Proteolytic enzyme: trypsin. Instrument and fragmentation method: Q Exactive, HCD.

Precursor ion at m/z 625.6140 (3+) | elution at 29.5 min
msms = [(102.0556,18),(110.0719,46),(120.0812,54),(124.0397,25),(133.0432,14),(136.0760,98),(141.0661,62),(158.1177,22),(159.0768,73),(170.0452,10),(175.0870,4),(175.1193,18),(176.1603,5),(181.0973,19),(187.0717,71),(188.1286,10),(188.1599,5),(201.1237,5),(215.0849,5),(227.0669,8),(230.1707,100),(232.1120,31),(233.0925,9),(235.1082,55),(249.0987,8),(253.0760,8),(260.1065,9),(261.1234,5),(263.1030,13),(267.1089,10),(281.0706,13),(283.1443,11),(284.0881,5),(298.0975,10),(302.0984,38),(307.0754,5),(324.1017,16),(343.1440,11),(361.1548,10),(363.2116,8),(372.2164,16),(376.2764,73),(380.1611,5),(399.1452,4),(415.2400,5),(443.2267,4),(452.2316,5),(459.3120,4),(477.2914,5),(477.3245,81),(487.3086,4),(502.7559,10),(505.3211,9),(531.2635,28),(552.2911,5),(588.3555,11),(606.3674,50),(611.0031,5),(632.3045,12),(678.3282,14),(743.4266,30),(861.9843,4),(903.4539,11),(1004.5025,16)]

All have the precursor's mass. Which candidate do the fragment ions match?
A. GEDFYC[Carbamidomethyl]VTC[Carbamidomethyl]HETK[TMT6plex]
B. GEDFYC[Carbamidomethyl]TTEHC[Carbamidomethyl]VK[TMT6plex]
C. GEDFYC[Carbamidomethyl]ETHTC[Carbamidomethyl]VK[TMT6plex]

The answer is A, GEDFYC[Carbamidomethyl]VTC[Carbamidomethyl]HETK[TMT6plex]. For the b and y ions, the match counts are 13 for A, 5 for B and 5 for C.

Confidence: secure, 99%
Fragment assignments:
m/z 230.1707: tag ion
m/z 136.0760: Y immonium
m/z 477.3245: y_2+
m/z 159.0768: a_2+
m/z 376.2764: y_1+
m/z 187.0717: b_2+
m/z 235.1082: internal-DF-CO
m/z 120.0812: F immonium
m/z 606.3674: y_3+
m/z 110.0719: H immonium
m/z 302.0984: b_3+
m/z 232.1120: internal-C[Carbamidomethyl]V-CO
m/z 743.4266: y_4+
m/z 102.0556: E immonium
m/z 1004.5025: y_6+
m/z 324.1017: internal-YC[Carbamidomethyl]
m/z 372.2164: y_4++
m/z 133.0432: C(cam) immonium
m/z 263.1030: internal-DF
m/z 632.3045: y_8++
m/z 343.1440: internal-C[Carbamidomethyl]VT-H2O
m/z 588.3555: y_3-H2O+
m/z 903.4539: y_5+
m/z 267.1089: internal-HE
m/z 298.0975: internal-C[Carbamidomethyl]H
m/z 361.1548: internal-C[Carbamidomethyl]VT
m/z 502.7559: y_6++
m/z 260.1065: internal-C[Carbamidomethyl]V
m/z 249.0987: internal-HE-H2O
m/z 363.2116: y_4-H2O++
m/z 552.2911: y_7++
m/z 284.0881: b_3-H2O+
m/z 201.1237: internal-VT
m/z 452.2316: y_5++
m/z 459.3120: y_2-H2O+
m/z 399.1452: internal-TC[Carbamidomethyl]H
m/z 443.2267: y_5-H2O++